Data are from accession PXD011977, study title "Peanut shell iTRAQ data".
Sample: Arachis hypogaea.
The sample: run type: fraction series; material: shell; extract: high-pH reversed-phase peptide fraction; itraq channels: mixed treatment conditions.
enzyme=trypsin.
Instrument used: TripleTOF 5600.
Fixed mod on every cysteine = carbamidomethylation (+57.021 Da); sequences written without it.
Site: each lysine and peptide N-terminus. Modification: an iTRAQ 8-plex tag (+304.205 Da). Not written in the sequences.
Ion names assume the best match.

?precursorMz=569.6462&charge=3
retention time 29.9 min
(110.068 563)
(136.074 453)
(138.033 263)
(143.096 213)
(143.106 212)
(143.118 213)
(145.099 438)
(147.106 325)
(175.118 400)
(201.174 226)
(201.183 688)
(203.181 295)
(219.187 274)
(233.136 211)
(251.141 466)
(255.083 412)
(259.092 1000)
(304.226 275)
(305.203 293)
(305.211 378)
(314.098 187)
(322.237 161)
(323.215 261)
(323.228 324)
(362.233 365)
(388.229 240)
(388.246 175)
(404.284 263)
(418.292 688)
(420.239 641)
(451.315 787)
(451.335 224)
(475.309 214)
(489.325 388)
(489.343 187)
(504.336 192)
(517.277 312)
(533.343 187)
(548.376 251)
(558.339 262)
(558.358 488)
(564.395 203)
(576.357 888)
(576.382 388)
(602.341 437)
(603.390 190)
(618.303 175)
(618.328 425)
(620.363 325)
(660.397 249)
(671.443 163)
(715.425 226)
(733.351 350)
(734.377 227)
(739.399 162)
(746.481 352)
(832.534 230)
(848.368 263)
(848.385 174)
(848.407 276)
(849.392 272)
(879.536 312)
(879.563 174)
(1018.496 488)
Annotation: {"175.118": "y1", "305.211": "tag ion", "388.229": "y3", "418.292": "b1", "489.325": "b2", "517.277": "y4", "548.376": "a3", "558.358": "b3-H2O", "576.357": "b3", "618.328": "y5", "671.443": "b4-H2O", "733.351": "y6", "746.481": "b5", "848.368": "y7", "1018.496": "y9"}
Assignment: LASIGLDN(deam)TEVNR
How sure: 98%
Other possibilities: none
PTMs: deamidation on N8
Monoisotopic mass: 1705.9153 Da
Mass error: +0.8 ppm
Bonds covered: 11 of 12
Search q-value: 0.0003
Protein: Fructose-bisphosphate aldolase (Ahy_B09g099913, A0A444XV97)
Protein positions: 79-91
Taxon: Arachis hypogaea
Measured neutral mass: 1705.917 Da
Order not fixed by the main ion series: V11-N12